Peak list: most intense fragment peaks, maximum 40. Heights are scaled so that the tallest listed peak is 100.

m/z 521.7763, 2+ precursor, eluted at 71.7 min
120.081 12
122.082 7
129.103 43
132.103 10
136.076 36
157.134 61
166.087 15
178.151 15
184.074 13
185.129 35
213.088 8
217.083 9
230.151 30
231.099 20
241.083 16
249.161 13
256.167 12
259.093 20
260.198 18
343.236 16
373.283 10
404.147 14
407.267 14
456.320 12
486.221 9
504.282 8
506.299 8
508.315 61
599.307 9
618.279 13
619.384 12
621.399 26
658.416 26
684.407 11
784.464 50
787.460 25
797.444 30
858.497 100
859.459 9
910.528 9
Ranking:
- EEYITKLF [99%]
Formula: C50H75N9O15; Monoisotopic mass: 1041.5383 Da; Intensity explained: 39%; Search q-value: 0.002; Measured neutral mass: 1041.538 Da
Marked peaks:
120.081 12 immonium F
122.082 7 unassigned
129.103 43 unassigned
132.103 10 unassigned
136.076 36 immonium Y
157.134 61 unassigned
166.087 15 y(1)
178.151 15 unassigned
184.074 13 unassigned
185.129 35 unassigned
213.088 8 unassigned
217.083 9 unassigned
230.151 30 unassigned
231.099 20 a(2)
241.083 16 b(2)-H2O
249.161 13 unassigned
256.167 12 unassigned
259.093 20 b(2)
260.198 18 unassigned
343.236 16 internal-ITK
373.283 10 unassigned
404.147 14 b(3)-H2O
407.267 14 y(3)
456.320 12 internal-ITKL
486.221 9 unassigned
504.282 8 unassigned
506.299 8 internal-YITK
508.315 61 y(4)
599.307 9 unassigned
618.279 13 b(5)-H2O
619.384 12 unassigned
621.399 26 y(5)
658.416 26 unassigned
684.407 11 unassigned
784.464 50 y(6)
787.460 25 unassigned
797.444 30 unassigned
858.497 100 unassigned
859.459 9 b(7)-H2O
910.528 9 unassigned

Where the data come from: The sample derives from Homo sapiens. Experimental condition: strain: HCT116; material: colon cancer cells. No protease was added before measurement. Note that the instrument was Orbitrap Fusion Lumos.